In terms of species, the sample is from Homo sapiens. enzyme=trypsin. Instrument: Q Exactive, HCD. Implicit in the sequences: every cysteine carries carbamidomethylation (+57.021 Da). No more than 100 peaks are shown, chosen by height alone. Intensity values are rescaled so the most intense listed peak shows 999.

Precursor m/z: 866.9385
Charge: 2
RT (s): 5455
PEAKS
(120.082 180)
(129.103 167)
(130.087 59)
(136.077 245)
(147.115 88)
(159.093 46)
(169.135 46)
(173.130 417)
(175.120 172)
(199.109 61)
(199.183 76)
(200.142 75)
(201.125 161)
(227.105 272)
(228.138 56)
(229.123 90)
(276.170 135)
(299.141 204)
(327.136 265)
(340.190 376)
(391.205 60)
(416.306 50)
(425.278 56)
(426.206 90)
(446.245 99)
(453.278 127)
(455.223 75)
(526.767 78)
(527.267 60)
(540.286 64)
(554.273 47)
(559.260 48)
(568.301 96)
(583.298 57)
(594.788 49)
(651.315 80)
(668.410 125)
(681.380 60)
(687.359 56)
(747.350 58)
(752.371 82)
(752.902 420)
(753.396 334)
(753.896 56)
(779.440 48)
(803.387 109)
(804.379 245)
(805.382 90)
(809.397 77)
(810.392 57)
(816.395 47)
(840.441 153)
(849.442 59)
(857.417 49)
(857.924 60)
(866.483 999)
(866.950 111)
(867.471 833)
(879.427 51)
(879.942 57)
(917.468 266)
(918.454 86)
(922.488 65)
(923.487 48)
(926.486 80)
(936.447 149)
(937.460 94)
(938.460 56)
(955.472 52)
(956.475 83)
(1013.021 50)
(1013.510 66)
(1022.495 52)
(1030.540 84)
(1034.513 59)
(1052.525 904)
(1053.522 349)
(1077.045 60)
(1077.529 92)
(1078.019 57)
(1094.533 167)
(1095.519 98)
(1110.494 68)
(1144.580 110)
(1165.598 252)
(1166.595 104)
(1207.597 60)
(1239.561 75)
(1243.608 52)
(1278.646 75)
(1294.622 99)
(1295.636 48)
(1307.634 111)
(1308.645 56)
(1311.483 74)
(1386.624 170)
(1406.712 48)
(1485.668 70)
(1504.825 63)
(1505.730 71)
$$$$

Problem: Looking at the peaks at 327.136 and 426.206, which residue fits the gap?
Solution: The gap amounts to 99.070; the matching residue is valine (V) at residue mass 99.068.

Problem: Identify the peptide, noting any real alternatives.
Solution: {"YYVYNIIGGLDEEGK": "99%"}

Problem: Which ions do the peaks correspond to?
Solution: 147.115 -> y1; 747.350 -> y7; 804.379 -> y8; 917.468 -> y9; 1030.540 -> y10; 1144.580 -> y11; 1307.634 -> y12; 1406.712 -> y13; 327.136 -> b2; 426.206 -> b3; 816.395 -> b6; 129.103 -> y1-18; 130.087 -> y1-17; 1013.510 -> y10-17; 299.141 -> a2; 857.924 -> prec-18^2; 136.077 -> Y immonium; 805.382 -> y8+i; 1308.645 -> y12+i

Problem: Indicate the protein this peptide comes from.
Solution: Proteasome subunit beta type-1 (PSMB1, P20618), residues 132 to 146.

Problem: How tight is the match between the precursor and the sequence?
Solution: We calculate m/z 866.9251, so the error is +15.5 ppm.